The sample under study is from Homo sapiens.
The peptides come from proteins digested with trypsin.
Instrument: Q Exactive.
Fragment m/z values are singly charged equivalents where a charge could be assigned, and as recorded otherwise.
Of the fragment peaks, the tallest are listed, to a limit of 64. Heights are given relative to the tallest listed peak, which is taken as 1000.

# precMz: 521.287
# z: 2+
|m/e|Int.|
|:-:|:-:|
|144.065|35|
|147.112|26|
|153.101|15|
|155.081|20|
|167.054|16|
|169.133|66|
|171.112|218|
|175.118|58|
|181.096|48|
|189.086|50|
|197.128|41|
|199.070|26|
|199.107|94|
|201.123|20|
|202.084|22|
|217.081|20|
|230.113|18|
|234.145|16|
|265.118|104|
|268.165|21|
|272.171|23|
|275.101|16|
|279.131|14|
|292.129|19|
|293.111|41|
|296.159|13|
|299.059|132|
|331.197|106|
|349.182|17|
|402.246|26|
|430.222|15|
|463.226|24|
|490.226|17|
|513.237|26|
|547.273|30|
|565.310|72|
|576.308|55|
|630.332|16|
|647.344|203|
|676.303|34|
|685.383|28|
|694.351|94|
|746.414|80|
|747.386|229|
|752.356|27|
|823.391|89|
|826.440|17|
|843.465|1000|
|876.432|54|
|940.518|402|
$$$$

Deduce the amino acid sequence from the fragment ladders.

With m/z 521.287 and charge 2+, the precursor has a neutral mass of 1040.559 Da.

The y ions, taken from the C-terminus, build up from water plus a proton (19.018):
y1 175.118: +156.100 = R
y3 349.182: +174.064 = possibly A + C, or S + S
y4 463.226: +114.044 = N
y5 576.308: +113.082 = L/I
y6 647.344: +71.036 = A
y7 746.414: +99.070 = V
y8 843.465: +97.051 = P
y9 940.518: +97.053 = P
Last y ion to MH+: 101.05 = T

Series: b; read from: N-terminus; start: a proton (1.007):
b2 199.107: +198.100 = possibly P + T
b3 296.159: +97.052 = P

Together the steps give TPPVALN{174.064}R, with each open stretch written as its mass. Any L could be I.

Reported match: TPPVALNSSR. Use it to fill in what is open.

- SS: calculated 174.064, observed 174.064
Peptide mass: 1040.561 Da (calculated).

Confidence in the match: 0.99
Peak identities:
y1: 175.118
y3: 349.182
y4: 463.226
y5: 576.308
y6: 647.344
y7: 746.414
y8: 843.465
y9: 940.518
b2: 199.107
b3: 296.159
y8-NH3: 826.440
b2-H2O: 181.096
a2: 171.112
a3: 268.165
int(PV-CO): 169.133
int(PV): 197.128